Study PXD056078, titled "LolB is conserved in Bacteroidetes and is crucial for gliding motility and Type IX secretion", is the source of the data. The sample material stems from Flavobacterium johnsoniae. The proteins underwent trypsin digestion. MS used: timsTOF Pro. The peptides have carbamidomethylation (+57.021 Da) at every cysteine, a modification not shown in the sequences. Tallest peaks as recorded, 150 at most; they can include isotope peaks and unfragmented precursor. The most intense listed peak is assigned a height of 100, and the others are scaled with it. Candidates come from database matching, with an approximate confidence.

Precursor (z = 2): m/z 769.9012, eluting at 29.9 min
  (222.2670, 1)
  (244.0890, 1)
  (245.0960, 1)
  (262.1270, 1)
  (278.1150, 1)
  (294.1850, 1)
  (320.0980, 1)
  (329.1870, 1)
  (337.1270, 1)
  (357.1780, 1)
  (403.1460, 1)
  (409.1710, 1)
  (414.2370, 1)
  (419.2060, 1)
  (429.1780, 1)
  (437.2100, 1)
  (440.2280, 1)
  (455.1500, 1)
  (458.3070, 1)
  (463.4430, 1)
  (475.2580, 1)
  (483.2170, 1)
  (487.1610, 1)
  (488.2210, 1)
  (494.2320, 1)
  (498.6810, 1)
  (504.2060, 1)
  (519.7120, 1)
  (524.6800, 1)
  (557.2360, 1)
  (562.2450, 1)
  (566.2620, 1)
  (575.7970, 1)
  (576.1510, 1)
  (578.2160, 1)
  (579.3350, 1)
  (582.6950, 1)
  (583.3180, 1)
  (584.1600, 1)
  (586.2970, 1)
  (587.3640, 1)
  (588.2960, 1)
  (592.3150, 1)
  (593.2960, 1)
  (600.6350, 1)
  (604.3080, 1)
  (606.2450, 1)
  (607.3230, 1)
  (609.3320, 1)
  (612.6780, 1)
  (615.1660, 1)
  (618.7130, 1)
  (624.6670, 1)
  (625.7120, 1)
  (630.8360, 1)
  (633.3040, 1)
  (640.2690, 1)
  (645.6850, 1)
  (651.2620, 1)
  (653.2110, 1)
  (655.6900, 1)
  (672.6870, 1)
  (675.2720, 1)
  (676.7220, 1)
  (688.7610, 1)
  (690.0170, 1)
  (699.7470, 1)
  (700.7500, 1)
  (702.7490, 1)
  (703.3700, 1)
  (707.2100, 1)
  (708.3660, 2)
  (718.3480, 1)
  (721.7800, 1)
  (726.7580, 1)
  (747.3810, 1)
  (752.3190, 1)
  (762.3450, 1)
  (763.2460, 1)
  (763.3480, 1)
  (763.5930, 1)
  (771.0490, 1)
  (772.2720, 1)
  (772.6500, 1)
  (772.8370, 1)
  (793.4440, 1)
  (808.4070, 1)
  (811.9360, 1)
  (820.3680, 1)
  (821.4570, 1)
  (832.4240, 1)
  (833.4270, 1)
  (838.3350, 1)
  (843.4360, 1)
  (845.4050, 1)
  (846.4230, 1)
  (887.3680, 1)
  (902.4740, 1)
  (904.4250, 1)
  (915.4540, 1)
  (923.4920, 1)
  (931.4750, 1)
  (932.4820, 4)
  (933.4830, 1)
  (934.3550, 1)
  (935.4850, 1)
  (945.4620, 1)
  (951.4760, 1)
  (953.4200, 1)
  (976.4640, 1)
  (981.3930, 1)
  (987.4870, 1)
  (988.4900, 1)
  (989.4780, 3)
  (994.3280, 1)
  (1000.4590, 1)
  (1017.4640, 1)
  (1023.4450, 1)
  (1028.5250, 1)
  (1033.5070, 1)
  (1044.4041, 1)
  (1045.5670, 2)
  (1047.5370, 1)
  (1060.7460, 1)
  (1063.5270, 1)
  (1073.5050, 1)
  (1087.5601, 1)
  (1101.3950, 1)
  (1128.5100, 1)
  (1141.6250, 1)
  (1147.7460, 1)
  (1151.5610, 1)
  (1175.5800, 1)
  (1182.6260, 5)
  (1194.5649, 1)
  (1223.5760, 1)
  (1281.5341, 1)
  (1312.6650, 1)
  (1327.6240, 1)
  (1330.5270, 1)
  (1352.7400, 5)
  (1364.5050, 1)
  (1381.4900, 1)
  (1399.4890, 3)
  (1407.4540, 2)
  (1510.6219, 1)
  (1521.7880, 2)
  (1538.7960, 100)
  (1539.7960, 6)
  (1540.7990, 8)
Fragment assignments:
p+: 1538.7960
p+ 2nd isotope: 1540.7990
p+ isotope: 1539.7960
y10+: 1182.6260
y12+: 1352.7400
y8+: 932.4820
y9+: 1045.5670
b7+: 708.3660
b6+: 607.3230
b5+: 494.2320
y6+: 718.3480
b3+: 244.0890
b9+: 935.4850
y4+: 475.2580
y5+: 604.3080
y8-NH3+: 915.4540
b4+: 357.1780
b8+: 821.4570
y8+ isotope: 933.4830
y5-H2O+: 586.2970
y9-NH3+: 1028.5250
b12++: 633.3040
Proposed sequence: GEGIHLTLNENSVR
How sure: 90%
Mods: none; Mass error: +1.9 ppm; Matched intensity: 69%; Backbone bonds with an ion: 10 of 13; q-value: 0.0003; Species: Flavobacterium johnsoniae